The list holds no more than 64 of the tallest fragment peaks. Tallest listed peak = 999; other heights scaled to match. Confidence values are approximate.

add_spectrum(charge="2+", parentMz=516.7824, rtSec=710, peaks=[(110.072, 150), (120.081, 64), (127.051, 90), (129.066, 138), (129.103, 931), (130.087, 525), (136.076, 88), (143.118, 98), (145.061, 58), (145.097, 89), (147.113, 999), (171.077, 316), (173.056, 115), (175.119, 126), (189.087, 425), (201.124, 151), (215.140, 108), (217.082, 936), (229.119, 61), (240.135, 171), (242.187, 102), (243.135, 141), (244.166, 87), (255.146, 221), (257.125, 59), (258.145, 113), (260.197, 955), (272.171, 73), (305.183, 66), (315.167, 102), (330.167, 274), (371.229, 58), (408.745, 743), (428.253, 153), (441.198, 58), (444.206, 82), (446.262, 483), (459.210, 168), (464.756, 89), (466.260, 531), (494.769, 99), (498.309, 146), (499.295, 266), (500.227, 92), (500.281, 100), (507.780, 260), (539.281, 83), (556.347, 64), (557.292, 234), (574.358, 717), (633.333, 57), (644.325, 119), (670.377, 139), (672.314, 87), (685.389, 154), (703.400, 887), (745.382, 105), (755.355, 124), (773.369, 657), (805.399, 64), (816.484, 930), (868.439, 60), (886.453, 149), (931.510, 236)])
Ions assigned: 147.11 -> y1, 260.20 -> y2, 446.26 -> y4, 574.36 -> y5, 703.40 -> y6, 816.48 -> y7, 408.75 -> y7^2+, 931.51 -> y8, 466.26 -> y8^2+, 217.08 -> b2, 330.17 -> b3, 459.21 -> b4, 644.33 -> b6, 773.37 -> b7, 886.45 -> b8, 129.10 -> y1-H2O, 130.09 -> y1-NH3, 242.19 -> y2-H2O, 371.23 -> y3-H2O, 428.25 -> y4-H2O, 556.35 -> y5-H2O, 685.39 -> y6-H2O, 441.20 -> b4-H2O, 755.36 -> b7-H2O, 868.44 -> b8-H2O, 189.09 -> a2, 507.78 -> precursor-H2O^2+, 201.12 -> internal DL-CO, 215.14 -> internal LE-CO, 229.12 -> internal DL, 240.14 -> internal EK-H2O, 243.14 -> internal LE, 258.15 -> internal EK, 315.17 -> internal EKG
Top hit: TDLEKGEIK
Confidence: very high
Molecular formula: C44H77N11O17; Calculated monoisotopic mass: 1031.5499 Da; Precursor error: +0.3 ppm; Matched intensity: 78%; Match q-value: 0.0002; Protein: Coatomer subunit beta (copb1, Q66HV4); Protein positions: 28-36; Neutral mass: 1031.550 Da; Residues the ladder does not order: none

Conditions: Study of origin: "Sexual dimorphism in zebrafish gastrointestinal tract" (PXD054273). In terms of species, the sample is from Danio rerio. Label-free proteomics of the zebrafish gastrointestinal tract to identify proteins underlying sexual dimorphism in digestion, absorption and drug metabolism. The sample: material: gastrointestinal tract. Cleavage enzyme: trypsin. MS/MS on Q Exactive HF, fragmentation by HCD.